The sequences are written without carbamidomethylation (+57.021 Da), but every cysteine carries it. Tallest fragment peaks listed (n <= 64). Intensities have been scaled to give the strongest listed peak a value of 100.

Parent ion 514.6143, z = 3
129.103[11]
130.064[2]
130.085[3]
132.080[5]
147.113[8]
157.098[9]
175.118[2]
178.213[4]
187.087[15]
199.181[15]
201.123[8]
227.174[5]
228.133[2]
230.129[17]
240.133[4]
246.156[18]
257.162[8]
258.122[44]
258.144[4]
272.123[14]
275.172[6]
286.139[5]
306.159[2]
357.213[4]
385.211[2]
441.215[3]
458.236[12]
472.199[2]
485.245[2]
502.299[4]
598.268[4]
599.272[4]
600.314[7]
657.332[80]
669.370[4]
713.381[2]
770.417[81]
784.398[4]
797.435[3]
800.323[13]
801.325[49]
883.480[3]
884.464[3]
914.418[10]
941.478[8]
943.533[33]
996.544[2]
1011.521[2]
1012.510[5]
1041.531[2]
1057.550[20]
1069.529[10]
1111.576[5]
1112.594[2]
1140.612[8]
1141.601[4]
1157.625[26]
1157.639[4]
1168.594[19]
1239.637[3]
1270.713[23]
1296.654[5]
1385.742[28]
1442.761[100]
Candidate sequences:
  VGDIVDIRGN(deam)GAVQK (0.90)
Molecular formula: C65H112N20O23
Theoretical neutral mass: 1540.8209 Da
Mass error: +0.1 ppm
Backbone bonds with an ion: 9 of 14
Labelled peaks:
  129.103 a2
  130.085 y1-NH3
  147.113 y1
  157.098 b2
  228.133 int. VQ
  257.162 y2-H2O
  258.144 y2-NH3
  272.123 b3
  275.172 y2
  286.139 int. GDI
  357.213 y3-NH3
  385.211 b4
  502.299 y5
  943.533 y9
  1041.531 y10-NH3
  1140.612 y11-NH3
  1157.625 y11
  1168.594 b12
  1270.713 y12
  1385.742 y13
  1442.761 y14

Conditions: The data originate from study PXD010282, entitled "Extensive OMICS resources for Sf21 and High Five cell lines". Species listed for the study: Spodoptera frugiperda and Trichoplusia ni. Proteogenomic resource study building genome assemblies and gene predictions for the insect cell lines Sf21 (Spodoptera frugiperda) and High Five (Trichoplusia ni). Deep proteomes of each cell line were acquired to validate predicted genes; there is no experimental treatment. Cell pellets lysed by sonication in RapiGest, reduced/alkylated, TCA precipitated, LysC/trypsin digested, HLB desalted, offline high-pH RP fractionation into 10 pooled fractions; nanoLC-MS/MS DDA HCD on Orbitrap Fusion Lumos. Recorded for this sample: strain: High Five; material: cells; extract: tryptic peptides, high pH reversed-phase prefractionated; method: MaxQuant Andromeda peak list, HCD FTMS. The enzyme used for digestion was trypsin. Multiply charged fragments may be listed at their singly charged m/z, since the data were charge-deconvoluted.